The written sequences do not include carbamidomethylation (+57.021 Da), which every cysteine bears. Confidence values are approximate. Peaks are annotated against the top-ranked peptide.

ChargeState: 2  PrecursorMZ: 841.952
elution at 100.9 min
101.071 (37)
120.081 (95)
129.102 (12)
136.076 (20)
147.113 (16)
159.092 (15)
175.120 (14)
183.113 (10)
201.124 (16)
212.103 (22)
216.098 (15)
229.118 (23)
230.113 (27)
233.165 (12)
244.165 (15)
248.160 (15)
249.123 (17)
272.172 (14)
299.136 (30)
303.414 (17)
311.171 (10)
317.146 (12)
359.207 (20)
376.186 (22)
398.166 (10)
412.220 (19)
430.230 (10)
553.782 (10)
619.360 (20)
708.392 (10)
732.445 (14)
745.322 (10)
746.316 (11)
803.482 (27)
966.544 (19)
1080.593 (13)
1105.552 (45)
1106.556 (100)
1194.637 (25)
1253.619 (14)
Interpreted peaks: 175.120 y1, 272.172 y2, 359.207 y3, 619.360 y5, 732.445 y6, 803.482 y7, 966.544 y8, 1080.593 y9, 1194.637 y10, 229.118 b2, 376.186 b3, 201.124 a2, 120.081 F immonium, 136.076 Y immonium
Rank 1: IDFLNNYALFLSPR
Match probability: 99%
Molecular formula: C80H119N19O21
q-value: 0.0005
Organism: Mus musculus
Order taken from the database: I1-D2, F10-L11

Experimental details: The study covers Homo sapiens and Mus musculus. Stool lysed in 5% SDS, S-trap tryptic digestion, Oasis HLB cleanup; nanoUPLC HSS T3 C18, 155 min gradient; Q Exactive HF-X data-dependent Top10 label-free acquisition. Cleavage enzyme: trypsin. Fragmented using HCD.